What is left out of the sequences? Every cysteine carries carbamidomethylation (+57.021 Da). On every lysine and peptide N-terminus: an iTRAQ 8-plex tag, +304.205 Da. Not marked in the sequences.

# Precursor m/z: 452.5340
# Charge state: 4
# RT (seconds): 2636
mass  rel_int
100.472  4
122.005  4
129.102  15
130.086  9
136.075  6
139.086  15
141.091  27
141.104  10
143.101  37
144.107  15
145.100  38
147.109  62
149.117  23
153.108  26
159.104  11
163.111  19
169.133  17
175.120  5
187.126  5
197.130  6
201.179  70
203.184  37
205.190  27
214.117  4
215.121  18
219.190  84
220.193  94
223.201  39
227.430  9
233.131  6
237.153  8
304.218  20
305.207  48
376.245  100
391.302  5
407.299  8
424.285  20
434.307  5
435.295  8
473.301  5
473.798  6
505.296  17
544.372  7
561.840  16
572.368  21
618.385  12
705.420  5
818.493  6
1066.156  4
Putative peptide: APVLLSSLDRK
Est. probability: 99%
Competing matches: none in contention
Calculated monoisotopic mass: 1806.1188 Da
Error: -6.6 ppm
Share of listed intensity explained: 20%
Precursor neutral mass: 1806.107 Da
Explained peaks:
  304.218 y2²⁺
  376.245 b1
  473.301 b2
  505.296 y6²⁺
  544.372 a3
  561.840 y7²⁺
  572.368 b3
  618.385 y8²⁺
  705.420 y3-NH3
  818.493 y4-NH3

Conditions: Sampled organism(s): Capra hircus. Enzyme used for proteolysis: trypsin. For these measurements the instrument was Q Exactive HF.